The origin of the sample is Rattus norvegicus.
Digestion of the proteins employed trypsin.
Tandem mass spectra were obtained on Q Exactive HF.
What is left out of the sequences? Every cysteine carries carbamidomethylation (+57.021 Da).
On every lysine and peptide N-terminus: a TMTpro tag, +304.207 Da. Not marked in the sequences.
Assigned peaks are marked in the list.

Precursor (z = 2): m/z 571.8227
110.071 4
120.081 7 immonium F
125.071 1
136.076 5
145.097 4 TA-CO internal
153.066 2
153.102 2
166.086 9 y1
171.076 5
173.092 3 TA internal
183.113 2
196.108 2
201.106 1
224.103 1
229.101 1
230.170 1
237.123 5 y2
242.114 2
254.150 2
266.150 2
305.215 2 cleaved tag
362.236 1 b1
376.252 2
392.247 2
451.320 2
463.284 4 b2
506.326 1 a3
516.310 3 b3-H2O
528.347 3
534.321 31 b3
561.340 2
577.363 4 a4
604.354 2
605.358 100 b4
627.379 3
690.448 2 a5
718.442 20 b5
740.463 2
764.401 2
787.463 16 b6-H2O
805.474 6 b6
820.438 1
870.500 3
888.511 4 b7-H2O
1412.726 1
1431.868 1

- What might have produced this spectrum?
  GTAALSTAF (0.99)

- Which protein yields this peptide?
  Piccolo (presynaptic cytomatrix protein) (Pclo, F1M7V4), residues 4004 to 4012.